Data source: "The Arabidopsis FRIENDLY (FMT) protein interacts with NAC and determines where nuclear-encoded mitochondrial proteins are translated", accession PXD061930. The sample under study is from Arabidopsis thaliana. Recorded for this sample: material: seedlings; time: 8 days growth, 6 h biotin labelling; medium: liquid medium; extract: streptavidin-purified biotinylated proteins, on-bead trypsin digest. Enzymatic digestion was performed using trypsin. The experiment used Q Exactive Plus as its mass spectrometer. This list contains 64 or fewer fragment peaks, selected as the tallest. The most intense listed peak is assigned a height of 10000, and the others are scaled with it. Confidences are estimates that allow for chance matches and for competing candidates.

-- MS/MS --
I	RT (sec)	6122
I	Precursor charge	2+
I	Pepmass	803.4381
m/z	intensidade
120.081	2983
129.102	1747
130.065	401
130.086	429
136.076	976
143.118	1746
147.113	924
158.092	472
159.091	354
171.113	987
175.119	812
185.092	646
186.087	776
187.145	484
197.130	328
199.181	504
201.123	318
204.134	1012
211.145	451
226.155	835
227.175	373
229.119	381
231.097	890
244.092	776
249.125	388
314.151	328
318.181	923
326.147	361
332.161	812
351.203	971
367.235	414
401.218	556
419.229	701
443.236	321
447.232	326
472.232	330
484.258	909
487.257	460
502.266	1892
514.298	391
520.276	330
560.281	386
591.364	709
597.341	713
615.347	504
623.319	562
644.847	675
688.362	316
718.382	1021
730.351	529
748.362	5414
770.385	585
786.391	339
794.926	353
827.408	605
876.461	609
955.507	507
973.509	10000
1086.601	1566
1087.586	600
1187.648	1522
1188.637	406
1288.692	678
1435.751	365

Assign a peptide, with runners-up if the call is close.
#1 GIFTTLPKPGGGEFGK [high]

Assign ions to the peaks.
{"y10": 973.509, "y8": 748.362, "imm F": 120.081, "b5-H2O": 502.266, "y1-H2O": 129.102, "a2": 143.118, "y11": 1086.601, "y12": 1187.648, "y14++": 718.382, "y2": 204.134, "b2": 171.113, "y3": 351.203, "y1": 147.113, "b3": 318.181, "int. PK": 226.155, "int. GGE": 244.092, "b4": 419.229, "y13": 1288.692, "y13++": 644.847, "y9": 876.461, "b4-H2O": 401.218, "y8-H2O": 730.351, "y10-H2O": 955.507, "b6-H2O": 615.347, "y10++": 487.257, "int. LP": 211.145, "y1-NH3": 130.086, "int. FT": 249.125, "y14": 1435.751, "p-NH3++": 794.926, "b5": 520.276}